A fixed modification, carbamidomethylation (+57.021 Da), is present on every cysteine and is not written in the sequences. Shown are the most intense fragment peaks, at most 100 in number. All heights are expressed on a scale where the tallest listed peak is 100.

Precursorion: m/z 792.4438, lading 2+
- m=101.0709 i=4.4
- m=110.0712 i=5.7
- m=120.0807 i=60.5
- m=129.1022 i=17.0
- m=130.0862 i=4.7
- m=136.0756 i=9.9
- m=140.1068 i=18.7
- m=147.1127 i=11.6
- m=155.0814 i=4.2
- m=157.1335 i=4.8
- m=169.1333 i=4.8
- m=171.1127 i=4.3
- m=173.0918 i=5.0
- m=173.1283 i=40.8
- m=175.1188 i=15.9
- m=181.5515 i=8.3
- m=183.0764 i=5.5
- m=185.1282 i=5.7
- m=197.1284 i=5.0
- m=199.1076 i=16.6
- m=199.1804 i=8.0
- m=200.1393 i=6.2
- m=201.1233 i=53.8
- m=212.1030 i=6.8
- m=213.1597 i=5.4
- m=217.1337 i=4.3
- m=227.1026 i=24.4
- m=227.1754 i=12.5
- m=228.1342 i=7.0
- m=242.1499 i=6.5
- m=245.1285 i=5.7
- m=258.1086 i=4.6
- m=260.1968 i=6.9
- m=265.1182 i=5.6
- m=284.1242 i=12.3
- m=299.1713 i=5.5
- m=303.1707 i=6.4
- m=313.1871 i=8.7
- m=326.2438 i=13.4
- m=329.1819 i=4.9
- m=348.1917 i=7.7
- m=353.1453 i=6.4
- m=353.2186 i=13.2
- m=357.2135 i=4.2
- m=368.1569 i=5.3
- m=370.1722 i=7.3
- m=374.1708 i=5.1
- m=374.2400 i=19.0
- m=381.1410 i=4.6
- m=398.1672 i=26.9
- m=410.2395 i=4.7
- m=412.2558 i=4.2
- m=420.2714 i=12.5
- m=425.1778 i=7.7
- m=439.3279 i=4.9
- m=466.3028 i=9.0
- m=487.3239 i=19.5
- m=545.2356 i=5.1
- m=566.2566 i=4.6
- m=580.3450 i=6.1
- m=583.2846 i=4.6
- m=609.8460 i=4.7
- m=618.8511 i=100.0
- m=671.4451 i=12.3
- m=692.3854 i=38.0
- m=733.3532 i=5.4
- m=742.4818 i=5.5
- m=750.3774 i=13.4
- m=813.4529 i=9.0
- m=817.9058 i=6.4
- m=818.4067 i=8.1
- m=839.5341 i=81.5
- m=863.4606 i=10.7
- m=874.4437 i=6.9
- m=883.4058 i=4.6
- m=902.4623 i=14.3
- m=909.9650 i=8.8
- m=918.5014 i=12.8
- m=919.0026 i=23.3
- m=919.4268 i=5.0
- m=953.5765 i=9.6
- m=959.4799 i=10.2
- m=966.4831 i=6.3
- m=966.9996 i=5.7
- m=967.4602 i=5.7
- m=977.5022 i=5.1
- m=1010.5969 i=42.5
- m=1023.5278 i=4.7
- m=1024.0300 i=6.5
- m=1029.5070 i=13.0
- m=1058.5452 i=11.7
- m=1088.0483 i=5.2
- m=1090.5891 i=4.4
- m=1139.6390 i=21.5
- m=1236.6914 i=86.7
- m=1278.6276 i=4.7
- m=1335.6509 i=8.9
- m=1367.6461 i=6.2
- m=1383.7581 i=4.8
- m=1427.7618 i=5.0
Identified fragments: immonium F 120.0807, y1-H2O 129.1022, y1-NH3 130.0862, y1 147.1127, a2 173.1283, internal-PE-CO 199.1076, internal-IN-CO 200.1393, b2 201.1233, internal-NP 212.1030, internal-FP-CO 217.1337, internal-PE 227.1026, internal-IN 228.1342, internal-FP 245.1285, y2 260.1968, internal-PEG 284.1242, b3 348.1917, internal-PAK[Propionyl] 353.2186, y3-NH3 357.2135, internal-FPE 374.1708, y3 374.2400, internal-PEGN 398.1672, internal-K[Propionyl]IN 412.2558, y7²⁺ 420.2714, internal-PAK[Propionyl]I 466.3028, y4 487.3239, internal-PEGNPA 566.2566, internal-PAK[Propionyl]IN 580.3450, y11-H2O²⁺ 609.8460, y11²⁺ 618.8511, y5 671.4451, y12²⁺ 692.3854, y6 742.4818, y7 839.5341, y8 953.5765, y9 1010.5969, y10 1139.6390, y11 1236.6914, y12 1383.7581
ID: SLFPEGNPAK[Propionyl]INLK - probable
Calculated monoisotopic mass: 1582.8719 Da; Matched intensity: 64%; Cleavages seen: 12 of 13; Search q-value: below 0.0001; Taxon: Homo sapiens; Order not fixed by the main ion series: S1-L2

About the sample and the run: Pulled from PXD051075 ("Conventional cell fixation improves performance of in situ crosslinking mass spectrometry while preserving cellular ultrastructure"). The study covers Escherichia coli and Homo sapiens. Sample details: strain: A549; material: cells; treatment: no fixation; dose: 1 mM labeling reagent; time: 30 min labeling; medium: Ham's F-12K with 10% FBS. Proteins were proteolysed with trypsin. Instrument used: Orbitrap Eclipse. Fragmentation used: HCD.